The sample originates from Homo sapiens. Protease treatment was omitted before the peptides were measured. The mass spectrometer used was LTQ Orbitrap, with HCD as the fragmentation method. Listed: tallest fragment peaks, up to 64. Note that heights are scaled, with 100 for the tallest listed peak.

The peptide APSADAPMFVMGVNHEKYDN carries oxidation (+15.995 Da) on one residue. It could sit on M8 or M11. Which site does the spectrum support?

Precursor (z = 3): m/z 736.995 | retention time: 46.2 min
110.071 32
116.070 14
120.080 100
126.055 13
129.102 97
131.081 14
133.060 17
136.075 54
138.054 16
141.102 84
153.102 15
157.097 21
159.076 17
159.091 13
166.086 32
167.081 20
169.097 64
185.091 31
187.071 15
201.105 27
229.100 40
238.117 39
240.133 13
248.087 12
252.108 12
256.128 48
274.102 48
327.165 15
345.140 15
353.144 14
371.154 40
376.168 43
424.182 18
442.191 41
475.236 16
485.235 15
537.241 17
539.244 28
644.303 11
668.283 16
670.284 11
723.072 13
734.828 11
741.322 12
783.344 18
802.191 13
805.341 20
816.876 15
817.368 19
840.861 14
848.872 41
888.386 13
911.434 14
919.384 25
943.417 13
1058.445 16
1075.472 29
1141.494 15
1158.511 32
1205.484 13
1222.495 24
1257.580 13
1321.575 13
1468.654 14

The assignment to M11 agrees with b9 at 888.386, y10 at 1222.495 and y12 at 1468.654, while the assignment to M8 does not. The modification is assigned to M11: APSADAPMFVM[Oxidation]GVNHEKYDN.

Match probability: 99%
Interpreted peaks: 110.071 -> imm. H, 120.080 -> imm. F, 129.102 -> internal GV-CO, 131.081 -> internal SA-CO, 133.060 -> y1, 136.075 -> imm. Y, 141.102 -> a2, 157.097 -> internal GV, 159.076 -> internal SA, 167.081 -> internal PS-H2O, 169.097 -> b2, 185.091 -> internal PS, 187.071 -> internal AD, 201.105 -> internal PM-CO, 229.100 -> internal PM, 238.117 -> b3-H2O, 248.087 -> y2, 252.108 -> internal NH, 256.128 -> b3, 274.102 -> internal SAD, 327.165 -> b4, 345.140 -> internal SADA, 371.154 -> internal PSAD, 376.168 -> internal PMF, 424.182 -> b5-H2O, 442.191 -> b5, 475.236 -> internal PMFV, 539.244 -> y4, 668.283 -> y5, 734.828 -> y12++, 741.322 -> b8, 805.341 -> y6, 816.876 -> y14-CH4SO++, 848.872 -> y14++, 888.386 -> b9, 919.384 -> y7, 1058.445 -> y9-NH3, 1075.472 -> y9, 1158.511 -> y10-CH4SO, 1205.484 -> y10-NH3, 1222.495 -> y10, 1257.580 -> y11-CH4SO, 1321.575 -> y11, 1468.654 -> y12